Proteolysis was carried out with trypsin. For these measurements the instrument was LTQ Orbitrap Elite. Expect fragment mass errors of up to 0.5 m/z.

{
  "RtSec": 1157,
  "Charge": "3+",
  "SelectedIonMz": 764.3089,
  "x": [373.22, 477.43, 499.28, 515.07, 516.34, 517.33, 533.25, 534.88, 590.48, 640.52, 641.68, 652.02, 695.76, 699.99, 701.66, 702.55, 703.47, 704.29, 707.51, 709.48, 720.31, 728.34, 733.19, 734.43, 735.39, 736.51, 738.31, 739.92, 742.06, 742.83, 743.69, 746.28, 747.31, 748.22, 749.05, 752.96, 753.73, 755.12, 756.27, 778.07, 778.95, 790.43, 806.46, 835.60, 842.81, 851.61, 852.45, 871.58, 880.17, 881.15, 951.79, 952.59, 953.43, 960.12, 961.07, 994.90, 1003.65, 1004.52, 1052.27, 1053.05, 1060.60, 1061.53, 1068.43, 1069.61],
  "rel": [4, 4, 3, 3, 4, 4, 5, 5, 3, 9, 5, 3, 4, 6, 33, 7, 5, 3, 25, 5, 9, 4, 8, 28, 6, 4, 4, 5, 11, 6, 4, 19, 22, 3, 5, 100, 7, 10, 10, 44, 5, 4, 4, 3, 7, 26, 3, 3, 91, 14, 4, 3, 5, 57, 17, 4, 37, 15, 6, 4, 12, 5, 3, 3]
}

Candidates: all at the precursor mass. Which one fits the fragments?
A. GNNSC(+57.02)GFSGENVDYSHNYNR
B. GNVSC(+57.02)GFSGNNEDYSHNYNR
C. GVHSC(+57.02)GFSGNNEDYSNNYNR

GNNSC(+57.02)GFSGENVDYSHNYNR, choice A. Matched b and y ions: 18 for A, 8 for B and 4 for C.

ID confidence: very high
Peak labels:
b4: 373.22
b5: 533.25
y16(3+): 640.52
y18(3+): 707.51
b7-NH3: 720.31
y12(2+): 734.43
y13(2+): 778.07
y6: 790.43
y14(2+): 851.61
y15(2+): 880.17
y7: 953.43
y16(2+): 960.12
y17(2+): 1003.65
y18(2+): 1060.60
y8: 1068.43